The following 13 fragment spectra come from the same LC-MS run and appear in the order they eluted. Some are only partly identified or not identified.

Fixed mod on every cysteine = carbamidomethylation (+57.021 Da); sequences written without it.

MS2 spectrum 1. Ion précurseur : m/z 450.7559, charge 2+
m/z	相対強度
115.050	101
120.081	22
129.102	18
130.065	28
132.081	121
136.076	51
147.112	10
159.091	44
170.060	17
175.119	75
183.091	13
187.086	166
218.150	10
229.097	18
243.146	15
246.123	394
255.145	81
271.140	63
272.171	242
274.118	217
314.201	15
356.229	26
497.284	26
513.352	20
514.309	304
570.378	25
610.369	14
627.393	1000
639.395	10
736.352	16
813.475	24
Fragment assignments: 147.11 is y1, 570.38 is y5, 627.39 is y6, 314.20 is y6^2, 813.48 is y7, 274.12 is b2, 129.10 is y1-H2O, 610.37 is y6-NH3, 246.12 is a2, 159.09 is imm(W)
Putative peptide: SWGRPLGK, 70%; alternatively none of these, 30%

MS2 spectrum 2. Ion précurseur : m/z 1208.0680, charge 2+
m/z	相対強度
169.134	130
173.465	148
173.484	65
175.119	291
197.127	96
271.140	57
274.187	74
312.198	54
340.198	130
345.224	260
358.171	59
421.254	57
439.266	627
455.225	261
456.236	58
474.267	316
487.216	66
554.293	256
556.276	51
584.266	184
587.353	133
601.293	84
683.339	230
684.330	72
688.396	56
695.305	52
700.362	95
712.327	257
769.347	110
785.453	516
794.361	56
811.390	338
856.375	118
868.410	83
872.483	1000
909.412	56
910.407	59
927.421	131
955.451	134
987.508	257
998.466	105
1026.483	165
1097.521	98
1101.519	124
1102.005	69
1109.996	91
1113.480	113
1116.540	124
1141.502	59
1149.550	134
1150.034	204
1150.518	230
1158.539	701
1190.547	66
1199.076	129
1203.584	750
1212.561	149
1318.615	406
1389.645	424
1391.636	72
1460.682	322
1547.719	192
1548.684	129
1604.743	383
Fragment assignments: 175.12 is y1, 274.19 is y2, 345.22 is y3, 474.27 is y4, 587.35 is y5, 688.40 is y6, 785.45 is y7, 872.48 is y8, 987.51 is y9, 1116.54 is y10, 1203.58 is y11, 1318.62 is y12, 1389.65 is y13, 1460.68 is y14, 1547.72 is y15, 1604.74 is y16, 1110.00 is y20^2, 1158.54 is y21^2, 197.13 is b2, 439.27 is b3, 554.29 is b4, 683.34 is b5, 811.39 is b6, 868.41 is b7, 955.45 is b8, 1026.48 is b9, 1097.52 is b10, 1212.56 is b11, 1150.03 is y21-NH3^2, 421.25 is b3-H2O, 794.36 is b6-NH3, 169.13 is a2, 1199.08 is prec-H2O^2, 340.20 is int PK(+114.04), 358.17 is int K(+114.04)D, 455.23 is int PK(+114.04)D, 487.22 is int K(+114.04)DE, 584.27 is int PK(+114.04)DE, 712.33 is int PK(+114.04)DEQ, 769.35 is int PK(+114.04)DEQG
Putative peptide: VPK(+114.04)DEQGSAADSEDSPTIEAVR, 99%
PTMs: a diglycine remnant of ubiquitin on K3 | Molecular formula: C98H159N29O42 | Mass error: +0.7 ppm | Order not shown by the fragments: none

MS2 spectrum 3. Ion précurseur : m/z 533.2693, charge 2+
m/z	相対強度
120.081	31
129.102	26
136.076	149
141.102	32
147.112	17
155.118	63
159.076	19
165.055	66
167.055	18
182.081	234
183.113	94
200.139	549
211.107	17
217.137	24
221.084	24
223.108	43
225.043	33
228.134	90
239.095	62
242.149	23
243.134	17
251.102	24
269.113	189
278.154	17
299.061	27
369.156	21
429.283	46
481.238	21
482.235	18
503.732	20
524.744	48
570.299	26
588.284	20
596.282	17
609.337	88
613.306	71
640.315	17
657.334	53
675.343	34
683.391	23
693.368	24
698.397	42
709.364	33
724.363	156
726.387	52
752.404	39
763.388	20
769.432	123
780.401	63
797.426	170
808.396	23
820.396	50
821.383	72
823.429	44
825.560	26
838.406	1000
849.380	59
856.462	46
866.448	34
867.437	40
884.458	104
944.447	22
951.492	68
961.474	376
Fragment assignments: 709.36 is y4, 838.41 is y5, 951.49 is y6, 228.13 is b2, 820.40 is y5-H2O, 821.38 is y5-NH3, 211.11 is b2-NH3, 200.14 is a2, 136.08 is imm(Y)
Putative peptide: NIEK(+114.04)EYR, 35%; alternatively none of these, 65%

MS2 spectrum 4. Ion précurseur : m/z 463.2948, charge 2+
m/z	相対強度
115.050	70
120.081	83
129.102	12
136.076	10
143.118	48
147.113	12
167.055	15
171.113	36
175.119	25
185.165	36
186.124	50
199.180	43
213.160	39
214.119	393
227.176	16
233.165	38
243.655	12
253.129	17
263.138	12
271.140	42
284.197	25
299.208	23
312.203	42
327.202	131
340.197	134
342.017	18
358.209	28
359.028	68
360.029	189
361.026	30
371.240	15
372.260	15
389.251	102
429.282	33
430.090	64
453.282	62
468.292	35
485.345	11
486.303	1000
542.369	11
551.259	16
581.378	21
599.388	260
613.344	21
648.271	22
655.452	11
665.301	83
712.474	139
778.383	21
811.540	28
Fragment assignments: -
Putative peptide: no confident match

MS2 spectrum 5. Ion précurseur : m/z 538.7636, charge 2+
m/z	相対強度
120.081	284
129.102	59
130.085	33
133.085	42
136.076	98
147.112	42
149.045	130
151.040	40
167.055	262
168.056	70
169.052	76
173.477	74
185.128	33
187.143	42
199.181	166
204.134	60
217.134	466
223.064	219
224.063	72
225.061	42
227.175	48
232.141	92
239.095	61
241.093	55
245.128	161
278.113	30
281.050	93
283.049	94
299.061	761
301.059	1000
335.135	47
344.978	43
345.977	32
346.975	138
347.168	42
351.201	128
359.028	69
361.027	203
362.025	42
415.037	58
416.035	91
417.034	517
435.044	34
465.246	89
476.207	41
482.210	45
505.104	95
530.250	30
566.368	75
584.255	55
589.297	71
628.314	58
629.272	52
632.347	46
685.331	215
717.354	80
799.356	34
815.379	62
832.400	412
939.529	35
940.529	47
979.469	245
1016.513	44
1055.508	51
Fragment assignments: -
Putative peptide: no peptide assigned

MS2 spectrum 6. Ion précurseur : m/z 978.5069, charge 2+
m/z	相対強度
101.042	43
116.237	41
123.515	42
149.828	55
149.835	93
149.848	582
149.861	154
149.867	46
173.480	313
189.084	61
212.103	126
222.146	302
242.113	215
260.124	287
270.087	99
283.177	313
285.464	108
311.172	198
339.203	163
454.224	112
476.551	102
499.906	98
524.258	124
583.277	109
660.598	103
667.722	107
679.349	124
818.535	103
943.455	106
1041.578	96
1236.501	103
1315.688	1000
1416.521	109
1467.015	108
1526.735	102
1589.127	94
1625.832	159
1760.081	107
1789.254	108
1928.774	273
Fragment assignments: 1315.69 is y11, 1625.83 is y15, 189.08 is b2, 260.12 is b3, 242.11 is b3-H2O, 212.10 is int PGG, 311.17 is int PGGV, 339.20 is int PLQ
Putative peptide: TSAAPGGVPLQPQDLEFTK, 60%; alternatively none of these, 40%

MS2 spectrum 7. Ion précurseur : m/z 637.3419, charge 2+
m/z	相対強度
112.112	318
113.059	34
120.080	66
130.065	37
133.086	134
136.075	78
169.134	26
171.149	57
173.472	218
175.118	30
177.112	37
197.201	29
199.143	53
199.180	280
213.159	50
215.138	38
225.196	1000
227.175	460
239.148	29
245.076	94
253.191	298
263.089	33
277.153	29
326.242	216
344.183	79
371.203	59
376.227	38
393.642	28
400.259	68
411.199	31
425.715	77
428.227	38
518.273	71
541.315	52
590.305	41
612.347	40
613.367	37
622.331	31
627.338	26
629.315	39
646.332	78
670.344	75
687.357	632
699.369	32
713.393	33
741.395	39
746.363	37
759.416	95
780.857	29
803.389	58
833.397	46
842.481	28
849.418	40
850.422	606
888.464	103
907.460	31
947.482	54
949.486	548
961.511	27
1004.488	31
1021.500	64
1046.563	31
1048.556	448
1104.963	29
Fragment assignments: -
Putative peptide: unidentified
Several fragments fit a peptide of similar m/z: LLVVYPWTQR [z=2] - 175.12 is y1, 227.18 is b2, 326.24 is b3, 590.31 is y4, 687.36 is y5, 850.42 is y6, 949.49 is y7, 1048.56 is y8

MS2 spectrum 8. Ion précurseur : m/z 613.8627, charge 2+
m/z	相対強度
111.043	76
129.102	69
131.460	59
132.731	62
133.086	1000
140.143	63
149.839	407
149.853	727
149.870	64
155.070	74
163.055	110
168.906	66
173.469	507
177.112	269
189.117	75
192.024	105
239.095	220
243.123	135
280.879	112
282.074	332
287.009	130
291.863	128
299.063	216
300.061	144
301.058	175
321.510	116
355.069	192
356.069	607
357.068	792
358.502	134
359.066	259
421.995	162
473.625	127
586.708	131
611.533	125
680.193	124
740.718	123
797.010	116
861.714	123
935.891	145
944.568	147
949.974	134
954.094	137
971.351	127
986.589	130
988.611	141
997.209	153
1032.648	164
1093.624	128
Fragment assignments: -
Putative peptide: no peptide assigned

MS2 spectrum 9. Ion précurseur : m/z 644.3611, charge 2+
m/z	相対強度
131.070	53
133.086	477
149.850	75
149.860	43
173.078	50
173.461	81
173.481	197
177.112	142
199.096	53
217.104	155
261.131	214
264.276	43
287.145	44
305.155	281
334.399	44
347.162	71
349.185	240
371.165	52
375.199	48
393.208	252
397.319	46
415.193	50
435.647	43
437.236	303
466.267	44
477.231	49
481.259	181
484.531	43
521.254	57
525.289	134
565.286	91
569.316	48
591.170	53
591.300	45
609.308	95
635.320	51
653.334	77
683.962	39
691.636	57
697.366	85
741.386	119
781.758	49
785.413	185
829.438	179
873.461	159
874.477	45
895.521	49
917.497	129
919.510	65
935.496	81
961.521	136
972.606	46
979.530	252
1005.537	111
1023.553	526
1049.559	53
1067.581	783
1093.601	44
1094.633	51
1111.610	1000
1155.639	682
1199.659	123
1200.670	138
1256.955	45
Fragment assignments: -
Putative peptide: unknown

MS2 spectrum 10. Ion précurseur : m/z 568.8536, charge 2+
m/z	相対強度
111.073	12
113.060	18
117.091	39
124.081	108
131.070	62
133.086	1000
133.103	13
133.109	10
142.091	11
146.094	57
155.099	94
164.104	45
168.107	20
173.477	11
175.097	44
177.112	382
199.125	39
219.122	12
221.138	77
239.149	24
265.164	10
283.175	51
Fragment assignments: -
Putative peptide: no confident match

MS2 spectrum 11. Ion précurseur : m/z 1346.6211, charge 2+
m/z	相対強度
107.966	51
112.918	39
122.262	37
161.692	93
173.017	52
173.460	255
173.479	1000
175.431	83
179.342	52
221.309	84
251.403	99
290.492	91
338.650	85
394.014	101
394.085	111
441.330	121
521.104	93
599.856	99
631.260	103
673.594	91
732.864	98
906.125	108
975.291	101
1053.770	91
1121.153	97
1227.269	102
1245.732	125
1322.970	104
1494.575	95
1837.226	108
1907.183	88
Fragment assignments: -
Putative peptide: not identified

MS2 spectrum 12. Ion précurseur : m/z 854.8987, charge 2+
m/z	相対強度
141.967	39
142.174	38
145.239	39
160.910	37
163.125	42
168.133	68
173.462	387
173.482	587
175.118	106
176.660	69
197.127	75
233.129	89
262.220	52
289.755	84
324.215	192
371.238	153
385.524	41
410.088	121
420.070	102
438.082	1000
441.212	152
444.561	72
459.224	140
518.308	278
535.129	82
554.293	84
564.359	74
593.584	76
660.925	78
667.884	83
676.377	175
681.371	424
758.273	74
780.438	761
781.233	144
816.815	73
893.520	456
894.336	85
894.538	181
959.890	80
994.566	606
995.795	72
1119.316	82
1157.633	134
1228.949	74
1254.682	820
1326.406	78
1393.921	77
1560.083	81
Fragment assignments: -
Putative peptide: no peptide assigned

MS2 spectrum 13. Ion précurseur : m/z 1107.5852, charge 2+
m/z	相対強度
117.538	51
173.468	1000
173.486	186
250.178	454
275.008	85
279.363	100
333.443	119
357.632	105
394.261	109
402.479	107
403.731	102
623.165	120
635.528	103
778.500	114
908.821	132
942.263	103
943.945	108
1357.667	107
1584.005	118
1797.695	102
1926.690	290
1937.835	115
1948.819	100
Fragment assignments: -
Putative peptide: no confident match

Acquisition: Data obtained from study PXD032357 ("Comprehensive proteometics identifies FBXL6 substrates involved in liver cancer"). Source organism: Mus musculus. The sample: material: liver tissue; health: tumour-adjacent tissue. The digestion used trypsin. Acquisition details: instrument Orbitrap Fusion, fragmentation HCD.